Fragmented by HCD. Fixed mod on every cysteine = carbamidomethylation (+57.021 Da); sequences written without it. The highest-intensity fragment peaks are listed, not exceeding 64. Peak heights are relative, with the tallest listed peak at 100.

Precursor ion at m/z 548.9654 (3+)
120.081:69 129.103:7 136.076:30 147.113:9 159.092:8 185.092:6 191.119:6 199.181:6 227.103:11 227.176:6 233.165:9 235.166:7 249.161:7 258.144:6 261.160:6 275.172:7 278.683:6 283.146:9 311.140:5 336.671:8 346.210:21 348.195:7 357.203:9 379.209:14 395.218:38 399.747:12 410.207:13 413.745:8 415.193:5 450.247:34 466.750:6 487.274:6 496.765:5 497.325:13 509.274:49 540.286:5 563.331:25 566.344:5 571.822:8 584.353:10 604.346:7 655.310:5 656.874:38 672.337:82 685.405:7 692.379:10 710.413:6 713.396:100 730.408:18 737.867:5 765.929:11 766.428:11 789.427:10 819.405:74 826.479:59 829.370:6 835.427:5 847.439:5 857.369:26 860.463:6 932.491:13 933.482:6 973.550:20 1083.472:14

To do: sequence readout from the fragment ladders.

A precursor at m/z 548.9654 with charge 3+ means a neutral mass of 1643.874 Da.

Series: y; read from: C-terminus; start: water plus a proton (19.018):
y1 147.113: +128.095 = K
y2 275.172: +128.059 = Q
y3 346.210: +71.038 = A
y4 509.274: +163.064 = Y
y5 672.337: +163.063 = Y
y6 819.405: +147.068 = F
y7 932.491: +113.086 = L/I
Last y -> MH+ (whole peptide): 712.39 = an unassigned stretch

We read the b series from the N-terminus, starting from a proton (1.007):
b(n) 497.325: +496.318 = an unassigned stretch
b(n) 584.353: +87.028 = S
b(n) 713.396: +129.043 = E
b(n) 826.479: +113.083 = L/I
b(n) 973.550: +147.071 = F

These singly charged ions give only part of the sequence: [gap 496.318]SELFYYAQK. I and L are not distinguished.

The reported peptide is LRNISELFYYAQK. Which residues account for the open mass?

496.318: LRNI, 496.312 by calculation
Peptide mass: 1643.867 Da (calculated).

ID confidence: secure
What each peak is: 147.113 -> y1, 275.172 -> y2, 346.210 -> y3, 509.274 -> y4, 672.337 -> y5, 336.671 -> y5^2, 819.405 -> y6, 410.207 -> y6^2, 932.491 -> y7, 466.750 -> y7^2, 497.325 -> b4, 249.161 -> b4^2, 584.353 -> b5, 713.396 -> b6, 357.203 -> b6^2, 826.479 -> b7, 413.745 -> b7^2, 973.550 -> b8, 487.274 -> b8^2, 129.103 -> y1-H2O, 258.144 -> y2-NH3, 655.310 -> y5-NH3, 566.344 -> b5-H2O, 348.195 -> b6-H2O^2, 685.405 -> a6, 233.165 -> internal LF-CO, 261.160 -> internal LF, 283.146 -> internal FY-CO, 311.140 -> internal FY, 120.081 -> Imm-F, 136.076 -> Imm-Y